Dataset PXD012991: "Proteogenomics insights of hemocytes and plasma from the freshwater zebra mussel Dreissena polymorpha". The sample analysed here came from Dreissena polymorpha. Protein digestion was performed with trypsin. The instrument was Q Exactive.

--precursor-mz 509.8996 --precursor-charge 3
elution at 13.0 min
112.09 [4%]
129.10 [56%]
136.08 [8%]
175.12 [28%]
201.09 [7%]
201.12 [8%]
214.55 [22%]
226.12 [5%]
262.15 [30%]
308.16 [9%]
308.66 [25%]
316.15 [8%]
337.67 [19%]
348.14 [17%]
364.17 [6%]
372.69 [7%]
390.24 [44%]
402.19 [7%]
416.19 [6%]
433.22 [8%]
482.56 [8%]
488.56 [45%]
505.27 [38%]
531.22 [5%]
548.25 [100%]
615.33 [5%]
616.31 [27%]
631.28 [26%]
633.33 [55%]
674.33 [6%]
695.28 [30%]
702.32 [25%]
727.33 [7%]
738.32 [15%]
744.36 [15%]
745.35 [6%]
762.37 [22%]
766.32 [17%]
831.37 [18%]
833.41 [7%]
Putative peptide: RFEDM[+15.9949]AEQDKSR (very strong)
Modified residues: oxidation on M5
Molecular formula: C61H98N20O24S
Calculated mass: 1526.6784 Da
Mass error: -0.9 ppm
Bond coverage: 9 of 11
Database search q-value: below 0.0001
Ions assigned:
112.09	imm(R-NH3)
175.12	y1
201.09	int AE
262.15	y2
308.16	y5-H2O++
308.66	y5-NH3++
348.14	b5++
372.69	y6-H2O++
390.24	y3
416.19	b3-NH3
433.22	b3
488.56	precursor-CH4SO+++
505.27	y4
531.22	b4-NH3
548.25	b4
616.31	y5-NH3
631.28	b5-CH4SO
633.33	y5
695.28	b5
702.32	b6-CH4SO
738.32	a6
744.36	y6-H2O
745.35	y6-NH3
762.37	y6
766.32	b6
831.37	b7-CH4SO
833.41	y7